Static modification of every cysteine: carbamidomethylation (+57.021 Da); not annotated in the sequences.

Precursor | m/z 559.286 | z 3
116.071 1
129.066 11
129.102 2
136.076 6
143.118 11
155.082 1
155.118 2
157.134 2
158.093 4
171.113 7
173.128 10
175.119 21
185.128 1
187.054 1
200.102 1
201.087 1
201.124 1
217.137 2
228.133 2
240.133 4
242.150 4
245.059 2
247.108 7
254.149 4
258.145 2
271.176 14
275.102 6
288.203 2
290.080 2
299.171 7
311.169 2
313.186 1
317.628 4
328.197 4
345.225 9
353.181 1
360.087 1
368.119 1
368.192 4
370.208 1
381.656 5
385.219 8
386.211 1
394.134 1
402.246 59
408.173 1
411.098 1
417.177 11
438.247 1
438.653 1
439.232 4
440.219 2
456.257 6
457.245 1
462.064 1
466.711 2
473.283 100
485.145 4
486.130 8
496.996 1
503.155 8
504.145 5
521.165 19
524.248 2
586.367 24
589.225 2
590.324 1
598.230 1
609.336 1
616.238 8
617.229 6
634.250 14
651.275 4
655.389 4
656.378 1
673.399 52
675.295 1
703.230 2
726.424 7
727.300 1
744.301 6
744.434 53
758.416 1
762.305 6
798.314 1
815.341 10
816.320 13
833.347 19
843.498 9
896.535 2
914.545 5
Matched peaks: y1 = 175.12, y2 = 288.20, y3 = 345.23, y4 = 402.25, y5 = 473.28, y6 = 586.37, y7 = 673.40, y8 = 744.43, y9 = 843.50, y10 = 914.55, b2 = 290.08, b5 = 521.17, b6 = 634.25, b7 = 762.31, b8 = 833.35, y1-NH3 = 158.09, y2-NH3 = 271.18, y3-NH3 = 328.20, y4-NH3 = 385.22, y5-NH3 = 456.26, y7-H2O = 655.39, y7-NH3 = 656.38, y8-H2O = 726.42, y10-H2O = 896.54, b3-NH3 = 360.09, b5-H2O = 503.16, b6-H2O = 616.24, b6-NH3 = 617.23, b7-H2O = 744.30, b8-H2O = 815.34, b8-NH3 = 816.32, internal-AG = 129.07, internal-GL-CO = 143.12, internal-IA-CO = 157.13, internal-GL = 171.11, internal-SI-CO = 173.13, internal-IA = 185.13, internal-QA = 200.10, internal-SI = 201.12, internal-GGI = 228.13, internal-SGL-H2O = 240.13, internal-LQ = 242.15, internal-SGL = 258.15, internal-GLQ = 299.17, internal-LQA = 313.19, internal-GLQA = 370.21
Match: Q(+0.98)CSSGLQAVASIAGGIR - 0.99
Modifications: deamidation on Q1
Organism: Homo sapiens
Precursor neutral mass: 1674.836 Da

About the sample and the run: Organism(s): Homo sapiens. Protease for the digest: trypsin. Precursor fragmentation: HCD.